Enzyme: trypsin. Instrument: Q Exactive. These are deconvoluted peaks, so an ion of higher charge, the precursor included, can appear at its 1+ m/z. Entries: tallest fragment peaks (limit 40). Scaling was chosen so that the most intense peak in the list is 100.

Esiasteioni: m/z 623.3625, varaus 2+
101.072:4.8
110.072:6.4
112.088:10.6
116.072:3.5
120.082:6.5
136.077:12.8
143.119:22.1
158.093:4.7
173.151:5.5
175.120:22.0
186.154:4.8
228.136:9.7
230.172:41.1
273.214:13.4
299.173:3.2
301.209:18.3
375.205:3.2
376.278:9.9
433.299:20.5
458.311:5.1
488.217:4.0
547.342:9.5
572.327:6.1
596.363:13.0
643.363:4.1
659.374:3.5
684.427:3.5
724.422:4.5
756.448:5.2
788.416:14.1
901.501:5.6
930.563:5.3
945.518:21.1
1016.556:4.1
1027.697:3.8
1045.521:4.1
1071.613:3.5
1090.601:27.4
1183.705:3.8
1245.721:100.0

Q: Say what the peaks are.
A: {"175.120": "y_1", "458.311": "y_4", "945.518": "y_8", "301.209": "b_1", "659.374": "b_4", "788.416": "b_5", "901.501": "b_6", "1071.613": "b_8", "158.093": "y_1-NH3", "273.214": "a_1", "1245.721": "precursor", "488.217": "internal PFNE", "112.088": "immonium R-NH3", "120.082": "immonium F", "230.172": "tag ion"}

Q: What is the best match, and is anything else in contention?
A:
  (tmt)-APFNEIVAR [99%]

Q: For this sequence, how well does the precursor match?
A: Error +2.0 ppm vs. calculated m/z 623.3613.

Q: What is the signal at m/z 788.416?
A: That peak, m/z 788.416, is b_5: the first 5 residues (APFNE), charge 1+.